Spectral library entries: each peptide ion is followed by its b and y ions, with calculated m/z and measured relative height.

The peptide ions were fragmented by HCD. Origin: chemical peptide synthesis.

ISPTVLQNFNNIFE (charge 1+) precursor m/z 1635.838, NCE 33
201.123	13	b(2)
298.176	86	b(3)
399.224	26	b(4)
498.292	100	b(5)
611.376	48	b(6)
739.435	21	b(7)
853.478	22	b(8)
1000.546	18	b(9)
1114.589	12	b(10)
1228.632	11	b(11)

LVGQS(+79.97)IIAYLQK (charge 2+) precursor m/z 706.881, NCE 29
147.113	24	y(1)
213.160	64	b(2)
270.181	9	b(3)
275.171	27	y(2)
388.255	48	y(3)
398.240	11	b(4)
551.319	49	y(4)
572.294	11	y(9)++
600.805	18	y(10)++
622.356	100	y(5)
650.339	20	y(11)++
678.322	7	b(6)
735.440	100	y(6)
791.406	4	b(7)
848.524	37	y(7)
862.443	5	b(8)
1015.522	44	y(8)
1025.507	4	b(9)
1200.602	69	y(10)

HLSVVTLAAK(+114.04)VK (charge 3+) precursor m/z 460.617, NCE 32
147.113	16	y(1)
246.181	14	y(2)
251.150	33	b(2)
280.182	1	y(4)++
315.700	3	y(5)++
319.187	7	b(6)++
338.182	12	b(3)
372.242	3	y(6)++
437.251	44	b(4)
488.319	32	y(3)
536.319	38	b(5)
559.356	67	y(4)
630.393	100	y(5)
637.367	33	b(6)
743.477	21	y(6)
750.451	8	b(7)
821.488	3	b(8)
844.525	12	y(7)

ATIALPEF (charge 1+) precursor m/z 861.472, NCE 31
173.092	5	b(2)
286.176	40	b(3)
295.129	7	y(2)
357.213	78	b(4)
392.182	100	y(3)
470.297	6	b(5)
505.266	8	y(4)

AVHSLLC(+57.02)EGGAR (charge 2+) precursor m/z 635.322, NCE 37
171.113	12	b(2)
175.119	14	y(1)
246.156	1	y(2)
303.178	1	y(3)
308.172	41	b(3)
360.199	21	y(4)
395.204	11	b(4)
489.242	8	y(5)
508.288	8	b(5)
550.269	23	y(10)++
599.803	3	y(11)++
621.372	2	b(6)
649.272	29	y(6)
762.356	42	y(7)
875.440	50	y(8)
962.472	100	y(9)
1024.488	1	b(10)
1099.531	13	y(10)

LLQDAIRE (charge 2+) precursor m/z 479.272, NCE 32
227.175	11	b(2)
304.162	12	y(2)
355.234	1	b(3)
366.188	3	y(6)++
417.246	8	y(3)
422.730	2	y(7)++
488.283	29	y(4)
603.310	47	y(5)
731.368	100	y(6)
844.452	20	y(7)

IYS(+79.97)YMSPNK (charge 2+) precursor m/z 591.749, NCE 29
147.113	25	y(1)
261.156	6	y(2)
277.155	28	b(2)
358.208	100	y(3)
444.153	9	b(3)
445.241	77	y(4)
535.207	9	y(8)++
576.281	22	y(5)
739.344	24	y(6)
906.343	42	y(7)
1069.406	11	y(8)

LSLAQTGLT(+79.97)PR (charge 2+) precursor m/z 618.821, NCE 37
175.119	22	y(1)
201.123	35	b(2)
272.172	100	y(2)
385.245	6	b(4)
453.186	4	y(3)
623.291	12	y(5)
724.339	16	y(6)
923.435	10	y(8)

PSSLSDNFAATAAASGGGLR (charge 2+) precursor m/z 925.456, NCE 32
175.119	11	y(1)
185.092	14	b(2)
272.124	29	b(3)
288.203	1	y(2)
345.224	1	y(3)
385.208	9	b(4)
402.246	3	y(4)
459.267	10	y(5)
472.240	5	b(5)
546.299	16	y(6)
587.267	19	b(6)
617.337	21	y(7)
688.374	29	y(8)
701.310	8	b(7)
759.411	38	y(9)
848.378	7	b(8)
860.458	62	y(10)
919.416	3	b(9)
931.496	80	y(11)
990.453	2	b(10)
1002.533	100	y(12)
1091.500	1	b(11)
1149.601	45	y(13)
1263.644	42	y(14)
1378.671	30	y(15)
1448.665	3	b(16)
1465.703	51	y(16)
1578.787	9	y(17)
1665.819	8	y(18)
1752.851	5	y(19)